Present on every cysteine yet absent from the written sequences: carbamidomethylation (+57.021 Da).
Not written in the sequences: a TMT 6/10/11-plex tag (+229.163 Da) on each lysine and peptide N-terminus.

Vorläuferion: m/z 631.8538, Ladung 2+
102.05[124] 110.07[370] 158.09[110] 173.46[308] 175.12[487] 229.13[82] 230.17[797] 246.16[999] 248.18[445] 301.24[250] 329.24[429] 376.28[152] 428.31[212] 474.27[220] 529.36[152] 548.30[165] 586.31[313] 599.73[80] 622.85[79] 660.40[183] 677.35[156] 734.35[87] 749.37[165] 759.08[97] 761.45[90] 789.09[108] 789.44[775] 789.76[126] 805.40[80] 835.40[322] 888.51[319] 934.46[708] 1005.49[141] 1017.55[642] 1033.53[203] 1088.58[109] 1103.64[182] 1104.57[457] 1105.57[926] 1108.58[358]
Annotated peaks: y1 = 175.12, y2 = 246.16, y4 = 474.27, y6 = 734.35, y7 = 835.40, y8 = 934.46, b1 = 329.24, b2 = 428.31, b3 = 529.36, b4 = 660.40, b5 = 789.44, b6 = 888.51, b7 = 1017.55, b8 = 1088.58, y1-NH3 = 158.09, y2-NH3 = 229.13, a1 = 301.24, a5 = 761.45, p-H2O^2 = 622.85, Imm-E = 102.05, whole tag = 230.17
Potential peptides:
* VVTMEVEAR | near certain, 99%
Calculated monoisotopic mass: 1261.6903 Da | Share of listed intensity explained: 60% | Bonds covered: 8 of 8 | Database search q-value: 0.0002 | Organism: Homo sapiens

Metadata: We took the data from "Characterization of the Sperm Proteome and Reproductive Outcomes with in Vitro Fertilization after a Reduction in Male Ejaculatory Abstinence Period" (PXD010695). This sample is of Homo sapiens origin. Conditions of this sample: material: sperm from semen; clinical group: normal. Protease: trypsin. Tandem mass spectra were obtained on Orbitrap Fusion by means of HCD fragmentation.